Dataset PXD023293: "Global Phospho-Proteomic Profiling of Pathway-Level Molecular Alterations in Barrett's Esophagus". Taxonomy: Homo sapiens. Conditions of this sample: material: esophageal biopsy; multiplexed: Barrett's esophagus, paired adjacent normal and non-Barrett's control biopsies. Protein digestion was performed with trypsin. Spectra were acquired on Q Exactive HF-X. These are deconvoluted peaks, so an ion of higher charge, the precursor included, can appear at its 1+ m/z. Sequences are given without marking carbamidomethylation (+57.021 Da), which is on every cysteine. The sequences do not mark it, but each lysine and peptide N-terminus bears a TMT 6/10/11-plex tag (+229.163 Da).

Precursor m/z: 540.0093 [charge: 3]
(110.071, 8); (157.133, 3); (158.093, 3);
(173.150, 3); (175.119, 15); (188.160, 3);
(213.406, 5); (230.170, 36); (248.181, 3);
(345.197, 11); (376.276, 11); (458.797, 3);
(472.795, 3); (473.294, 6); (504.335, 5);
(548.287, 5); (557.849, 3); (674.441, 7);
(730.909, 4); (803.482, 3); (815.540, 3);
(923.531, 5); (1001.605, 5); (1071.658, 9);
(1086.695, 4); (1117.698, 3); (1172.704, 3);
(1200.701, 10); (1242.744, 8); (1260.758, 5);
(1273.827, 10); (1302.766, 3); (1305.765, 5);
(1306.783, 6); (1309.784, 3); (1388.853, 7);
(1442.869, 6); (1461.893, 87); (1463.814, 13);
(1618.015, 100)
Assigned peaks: whole tag at 230.170; b1 at 345.197; y1 at 376.276; b4²⁺ at 472.795; y2 at 504.335; b6²⁺ at 557.849; y4 at 674.441; y5 at 803.482; b3 at 815.540; b5 at 1001.605; b7 at 1242.744; y7 at 1273.827; precursor at 1618.015
Proposed sequence: DIKEGLQK
Chance of being right: 99%
Chemical formula: C64[13C]12H131N14[15N]3O20 | Monoisotopic mass: 1617.0070 Da | Precursor error: -0.6 ppm | Bonds covered: 6 of 7 | Organism: Homo sapiens | Observed mass: 1617.006 Da | Residues the ladder does not order: I2-K3